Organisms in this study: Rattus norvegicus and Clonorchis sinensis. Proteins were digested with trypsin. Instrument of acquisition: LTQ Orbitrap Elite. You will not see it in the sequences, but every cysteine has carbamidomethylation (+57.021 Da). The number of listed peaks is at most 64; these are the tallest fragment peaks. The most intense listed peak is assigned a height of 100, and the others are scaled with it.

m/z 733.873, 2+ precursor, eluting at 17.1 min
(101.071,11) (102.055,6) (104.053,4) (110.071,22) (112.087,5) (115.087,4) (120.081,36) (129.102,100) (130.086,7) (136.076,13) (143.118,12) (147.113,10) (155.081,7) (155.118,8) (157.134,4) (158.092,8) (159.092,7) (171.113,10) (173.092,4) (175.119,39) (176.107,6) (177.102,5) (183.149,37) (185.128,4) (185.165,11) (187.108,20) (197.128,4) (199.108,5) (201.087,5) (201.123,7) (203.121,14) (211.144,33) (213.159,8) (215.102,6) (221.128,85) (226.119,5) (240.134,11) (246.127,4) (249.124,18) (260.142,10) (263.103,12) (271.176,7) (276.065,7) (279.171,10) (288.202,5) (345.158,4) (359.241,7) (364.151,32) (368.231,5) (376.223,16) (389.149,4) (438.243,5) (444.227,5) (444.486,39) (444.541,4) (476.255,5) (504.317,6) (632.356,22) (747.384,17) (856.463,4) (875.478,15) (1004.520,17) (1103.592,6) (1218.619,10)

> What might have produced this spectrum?
TFDVEKDCIALR (high, 99%)

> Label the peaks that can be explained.
- 102.06: immonium E
- 112.09: immonium R-NH3
- 120.08: immonium F
- 158.09: y1-NH3
- 175.12: y1
- 221.13: a2
- 249.12: b2
- 271.18: y2-NH3
- 288.20: y2
- 345.16: internal-CIA
- 359.24: y3
- 364.15: b3
- 389.15: internal-DCI
- 438.24: y7²⁺
- 632.36: y5
- 747.38: y6
- 875.48: y7
- 1004.52: y8
- 1103.59: y9
- 1218.62: y10

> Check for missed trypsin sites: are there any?
1 found, after K6.

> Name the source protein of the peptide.
Annexin (CSKR_103667, A0A3R7GUI9, Clonorchis sinensis), residues 24 to 35; the same sequence is also encoded elsewhere (other genes: 1).